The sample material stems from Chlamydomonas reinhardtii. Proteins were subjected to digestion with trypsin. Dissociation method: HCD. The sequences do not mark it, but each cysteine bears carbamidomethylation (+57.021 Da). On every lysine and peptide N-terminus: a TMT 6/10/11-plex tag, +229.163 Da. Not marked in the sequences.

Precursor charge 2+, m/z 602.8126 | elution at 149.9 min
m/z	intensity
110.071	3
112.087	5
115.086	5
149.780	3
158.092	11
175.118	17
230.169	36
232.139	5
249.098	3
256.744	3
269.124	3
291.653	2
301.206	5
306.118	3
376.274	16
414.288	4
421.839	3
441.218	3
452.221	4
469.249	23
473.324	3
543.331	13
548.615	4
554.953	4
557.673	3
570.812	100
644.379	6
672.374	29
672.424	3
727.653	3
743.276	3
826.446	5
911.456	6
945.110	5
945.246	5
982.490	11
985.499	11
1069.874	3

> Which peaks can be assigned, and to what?
175.118 -> y1, 232.139 -> y2, 301.206 -> b1, 414.288 -> b2, 543.331 -> b3, 672.374 -> b4, 826.446 -> b6, 158.092 -> y1-17, 469.249 -> y5-64, 644.379 -> a4, 570.812 -> parent-64^2, 112.087 -> imm R-17, 230.169 -> tag ion

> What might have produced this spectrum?
ALEEPGM[Oxidation]GR (confidence 0.99)

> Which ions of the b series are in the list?
b1, b2, b3, b4 and b6.